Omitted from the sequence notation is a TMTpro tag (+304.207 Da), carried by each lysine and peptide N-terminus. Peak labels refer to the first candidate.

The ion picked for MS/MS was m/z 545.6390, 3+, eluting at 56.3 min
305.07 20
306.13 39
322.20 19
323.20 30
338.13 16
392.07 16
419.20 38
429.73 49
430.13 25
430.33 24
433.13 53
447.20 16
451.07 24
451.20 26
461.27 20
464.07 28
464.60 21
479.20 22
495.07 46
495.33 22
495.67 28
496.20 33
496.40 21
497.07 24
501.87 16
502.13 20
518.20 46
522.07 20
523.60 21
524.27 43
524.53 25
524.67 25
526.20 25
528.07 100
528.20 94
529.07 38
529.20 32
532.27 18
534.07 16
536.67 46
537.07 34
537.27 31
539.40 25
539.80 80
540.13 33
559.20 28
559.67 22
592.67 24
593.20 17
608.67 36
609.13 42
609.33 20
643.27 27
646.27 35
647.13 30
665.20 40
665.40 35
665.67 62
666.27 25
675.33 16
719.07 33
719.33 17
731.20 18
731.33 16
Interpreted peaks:
- y2 +MR, 306.13
- y3 +L, 419.20
- y4 +V, 518.20
- y6 +GA, 646.27
- b2 +AA, 447.20
- b4 +PV, 643.27
- b7 2+ +TGG, 429.73
- b8 2+ +M, 495.07
- b9 2+ +G, 524.27
- b10 2+ +A, 559.20
- b11 2+ +V, 609.13
- b12 2+ +L, 665.67
- parent-H2O 3+, 539.80
Match: AAPVTGGMGAVLMR (0.90)
Modifications: only the fixed ones; Chemical formula: C64[13C]7H124N18[15N]2O19S2; Theoretical neutral mass: 1633.8969 Da; From protein: Protein SON (SON, P18583); Residues: 2301-2314

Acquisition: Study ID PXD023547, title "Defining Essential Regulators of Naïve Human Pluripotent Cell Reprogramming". The sample was obtained from Homo sapiens. Conditions of this sample: material: pluripotent stem cell chromatin; extract: anti-PCGF3+5 chromatin immunoprecipitation (RIME). The digesting enzyme was trypsin. Tandem mass spectra were obtained on Orbitrap Fusion Lumos by means of CID fragmentation. Fragment m/z values are accurate only to about 0.5.